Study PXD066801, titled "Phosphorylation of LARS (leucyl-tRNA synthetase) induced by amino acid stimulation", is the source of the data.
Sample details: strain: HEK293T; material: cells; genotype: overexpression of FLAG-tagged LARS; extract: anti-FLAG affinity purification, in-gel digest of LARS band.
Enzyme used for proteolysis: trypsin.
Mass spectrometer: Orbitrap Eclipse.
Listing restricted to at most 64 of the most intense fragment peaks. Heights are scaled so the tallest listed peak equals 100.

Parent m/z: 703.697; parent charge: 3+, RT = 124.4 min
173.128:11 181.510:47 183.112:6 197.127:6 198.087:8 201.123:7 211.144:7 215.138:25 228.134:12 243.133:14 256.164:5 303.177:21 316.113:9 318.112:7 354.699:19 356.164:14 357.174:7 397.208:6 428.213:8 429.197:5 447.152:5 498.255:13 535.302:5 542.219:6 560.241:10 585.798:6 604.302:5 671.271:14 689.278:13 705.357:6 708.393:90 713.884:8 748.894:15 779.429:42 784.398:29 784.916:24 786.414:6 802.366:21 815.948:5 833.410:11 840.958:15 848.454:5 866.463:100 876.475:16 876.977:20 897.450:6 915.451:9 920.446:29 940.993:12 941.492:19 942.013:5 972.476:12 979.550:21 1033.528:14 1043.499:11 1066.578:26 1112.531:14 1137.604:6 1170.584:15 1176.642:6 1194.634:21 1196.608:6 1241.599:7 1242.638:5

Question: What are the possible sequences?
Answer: ELMGEEILGASLSAPLTSYK (99%)

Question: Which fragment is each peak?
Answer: y3 (397.208), y4 (498.255), y6 (708.393), y6^2 (354.699), y7 (779.429), y8 (866.463), y9 (979.550), y10 (1066.578), y11 (1137.604), y12 (1194.634), b2 (243.133), b5 (560.241), b6 (689.278), b7 (802.366), b8 (915.451), b9 (972.476), b10 (1043.499), y8-H2O (848.454), b3-H2O (356.164), b6-H2O (671.271), b8-H2O (897.450), b11-H2O (1112.531), a2 (215.138), internal-SL-CO (173.128), internal-SL-H2O (183.112), internal-SL (201.123), internal-PL (211.144), internal-GEE (316.113), internal-MGE (318.112), internal-GEEI (429.197), internal-MGEE (447.152)
Likely co-fragmented peptide: GAVEALAAALAHISGATSVDQR, 3+, precursor 703.37. Ions: b3 (228.134), y2 (303.177), b4 (357.174), b5 (428.213), y5 (604.302), y6 (705.357), y8 (833.410), y9 (920.446), y10 (1033.528), y11 (1170.584)